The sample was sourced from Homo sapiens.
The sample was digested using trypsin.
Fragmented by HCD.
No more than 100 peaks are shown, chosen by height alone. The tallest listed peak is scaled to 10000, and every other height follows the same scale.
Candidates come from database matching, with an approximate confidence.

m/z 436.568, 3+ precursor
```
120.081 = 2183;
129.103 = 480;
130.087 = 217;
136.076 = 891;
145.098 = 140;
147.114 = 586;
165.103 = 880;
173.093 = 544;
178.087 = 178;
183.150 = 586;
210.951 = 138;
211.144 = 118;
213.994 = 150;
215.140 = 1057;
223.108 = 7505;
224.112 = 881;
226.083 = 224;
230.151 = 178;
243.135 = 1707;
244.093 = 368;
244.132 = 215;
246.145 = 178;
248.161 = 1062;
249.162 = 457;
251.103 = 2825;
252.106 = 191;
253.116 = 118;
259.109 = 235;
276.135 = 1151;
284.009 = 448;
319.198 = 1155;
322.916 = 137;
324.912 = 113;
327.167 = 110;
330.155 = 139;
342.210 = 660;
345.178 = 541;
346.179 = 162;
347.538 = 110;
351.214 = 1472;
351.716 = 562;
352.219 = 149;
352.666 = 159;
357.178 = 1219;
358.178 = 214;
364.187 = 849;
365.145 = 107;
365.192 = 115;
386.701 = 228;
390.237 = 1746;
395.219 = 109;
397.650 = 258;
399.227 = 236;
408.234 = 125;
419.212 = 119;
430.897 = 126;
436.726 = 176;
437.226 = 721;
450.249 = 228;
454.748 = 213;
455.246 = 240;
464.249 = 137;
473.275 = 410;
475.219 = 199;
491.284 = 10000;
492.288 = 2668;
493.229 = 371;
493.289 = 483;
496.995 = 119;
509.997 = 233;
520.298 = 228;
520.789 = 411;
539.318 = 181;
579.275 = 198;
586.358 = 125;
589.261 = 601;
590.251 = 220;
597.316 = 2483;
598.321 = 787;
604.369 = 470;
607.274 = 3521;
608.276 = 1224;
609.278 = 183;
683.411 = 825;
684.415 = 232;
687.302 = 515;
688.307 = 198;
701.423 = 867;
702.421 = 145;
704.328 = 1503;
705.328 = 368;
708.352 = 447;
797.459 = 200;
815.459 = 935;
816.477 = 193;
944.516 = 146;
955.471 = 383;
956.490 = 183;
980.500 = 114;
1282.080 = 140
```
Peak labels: y1-H2O (129.103), y1-NH3 (130.087), imm(Y) (136.076), int. TA-CO (145.098), y1 (147.114), int. TA (173.093), int. PL-CO (183.150), int. PL (211.144), int. LT (215.140), a2 (223.108), a2 M+1 (224.112), int. EN-H2O (226.083), y2-H2O (230.151), int. LE (243.135), int. EN (244.093), int. TAA (244.132), y5++ (246.145), y2 (248.161), b2 (251.103), b2 M+1 (252.106), y3 (319.198), y7-H2O++ (342.210), int. TAAT (345.178), int. TAAT M+1 (346.179), y7++ (351.214), y7++ M+1 (351.716), y7++ M+2 (352.219), int. LEN (357.178), int. LEN M+1 (358.178), b3 (364.187), b3 M+1 (365.192), y4 (390.237), y8-H2O++ (399.227), y8++ (408.234), precursor-NH3+++ (430.897), y9-NH3++ (464.249), y5-H2O (473.275), b4-H2O (475.219), y5 (491.284), y5 M+1 (492.288), b4 (493.229), y5 M+2 (493.289), y10-H2O++ (520.298), y10-NH3++ (520.789), a5 (579.275), y6-H2O (586.358), b5-H2O (589.261), b5-NH3 (590.251), y6 (604.369), b5 (607.274), b5 M+1 (608.276), b5 M+2 (609.278), y7-H2O (683.411), y7-H2O M+1 (684.415), b6-NH3 (687.302), b6-NH3 M+1 (688.307), y7 (701.423), y7 M+1 (702.421), b6 (704.328), b6 M+1 (705.328), y8-H2O (797.459), y8 (815.459), y9 (944.516)
Shortlist:
- SYLENPLTAATK, probability 0.99
Theoretical neutral mass: 1306.6769 Da | Share of listed intensity explained: 80% | Bonds covered: 10 of 11 | Protein match: Grainyhead-like protein 2 homolog (GRHL2, Q6ISB3) | Position in protein: 38-49 | Species: Homo sapiens